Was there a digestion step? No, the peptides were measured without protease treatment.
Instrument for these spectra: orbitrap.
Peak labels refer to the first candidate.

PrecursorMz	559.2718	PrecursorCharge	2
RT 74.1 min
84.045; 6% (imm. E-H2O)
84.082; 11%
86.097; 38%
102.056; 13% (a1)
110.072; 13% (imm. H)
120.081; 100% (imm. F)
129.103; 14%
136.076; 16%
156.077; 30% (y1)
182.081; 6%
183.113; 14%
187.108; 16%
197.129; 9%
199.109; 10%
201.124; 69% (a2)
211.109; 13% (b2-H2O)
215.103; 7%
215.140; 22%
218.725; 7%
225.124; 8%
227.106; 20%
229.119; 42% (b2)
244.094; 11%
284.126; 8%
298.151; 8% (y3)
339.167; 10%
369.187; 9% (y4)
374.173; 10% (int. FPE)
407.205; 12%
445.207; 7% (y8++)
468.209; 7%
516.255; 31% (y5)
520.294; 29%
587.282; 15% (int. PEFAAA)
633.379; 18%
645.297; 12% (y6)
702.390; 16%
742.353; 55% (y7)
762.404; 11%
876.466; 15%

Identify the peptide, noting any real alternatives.
EVFPEFAAAH - firm, 99%

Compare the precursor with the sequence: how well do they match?
The m/z calculates to 559.2693, so the error is +4.5 ppm.